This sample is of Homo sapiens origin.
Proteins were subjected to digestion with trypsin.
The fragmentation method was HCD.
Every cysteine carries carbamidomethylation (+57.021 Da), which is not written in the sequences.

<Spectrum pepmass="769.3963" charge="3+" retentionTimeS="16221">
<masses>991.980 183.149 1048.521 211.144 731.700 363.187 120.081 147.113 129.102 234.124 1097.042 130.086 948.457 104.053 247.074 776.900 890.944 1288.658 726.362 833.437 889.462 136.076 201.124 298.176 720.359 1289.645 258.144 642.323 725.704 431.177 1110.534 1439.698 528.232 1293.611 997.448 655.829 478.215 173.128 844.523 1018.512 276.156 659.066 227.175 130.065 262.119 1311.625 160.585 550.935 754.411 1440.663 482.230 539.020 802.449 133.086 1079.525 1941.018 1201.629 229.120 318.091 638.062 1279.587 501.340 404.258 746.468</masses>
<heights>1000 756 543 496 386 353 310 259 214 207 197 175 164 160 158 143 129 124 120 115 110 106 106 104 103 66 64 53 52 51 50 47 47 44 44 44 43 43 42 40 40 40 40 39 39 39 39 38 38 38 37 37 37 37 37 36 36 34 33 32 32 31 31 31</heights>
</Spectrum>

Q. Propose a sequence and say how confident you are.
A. {"LPLSDDLLESLLSRFEDSEK": "very high, 99%"}

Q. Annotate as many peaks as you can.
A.
imm F	120.081
y1-H2O	129.102
y1-NH3	130.086
y1	147.113
int LS-CO	173.128
a2	183.149
int LS	201.124
b2	211.144
int LL	227.175
int DL	229.120
y2-H2O	258.144
y2	276.156
int PLS	298.176
int SDD	318.091
y3	363.187
int LSDD	431.177
y4	478.215
int PLSDD	528.232
y11^2+	655.829
y12^2+	720.359
y19^3+	731.700
b7	754.411
y13^2+	776.900
y14^2+	833.437
y15^2+	890.944
y16^2+	948.457
y17^2+	991.980
y8	997.448
y18^2+	1048.521
y19^2+	1097.042
y9	1110.534
y11-NH3	1293.611
y12	1439.698